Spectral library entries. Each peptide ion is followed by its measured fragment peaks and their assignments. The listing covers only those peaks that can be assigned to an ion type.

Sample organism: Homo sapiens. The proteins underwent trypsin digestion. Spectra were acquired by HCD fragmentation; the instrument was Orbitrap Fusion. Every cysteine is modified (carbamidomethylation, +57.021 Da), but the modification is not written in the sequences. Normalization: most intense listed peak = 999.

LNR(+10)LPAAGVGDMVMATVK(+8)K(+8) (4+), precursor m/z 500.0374
137.116|343 [y1-H2O]
141.102|58 [internal PA-CO]
169.097|72 [internal PA]
173.128|102 [internal TV-CO]
187.144|509 [y3-NH3^2]
201.124|94 [internal TV]
228.133|83 [b2]
236.184|87 [internal VK(+8)]
291.236|295 [y2]
302.693|182 [b5^2]
304.095|149 [internal GDM]
338.214|80 [b6^2]
390.304|125 [y3]
394.244|428 [b3]
402.247|85 [b8^2]
491.353|299 [y4]
507.329|489 [b4]
537.799|163 [b11^2]
538.300|170 [b11^2 M+1]
548.297|325 [y10^2]
647.424|169 [a6]
675.420|539 [b6]
693.430|999 [y6]
718.457|105 [a7]
746.454|200 [b7]
792.497|470 [y7]
803.477|616 [b8]
923.543|237 [y8]
1074.592|270 [b11]
1095.591|391 [y10]
Confidence in the match: 0.99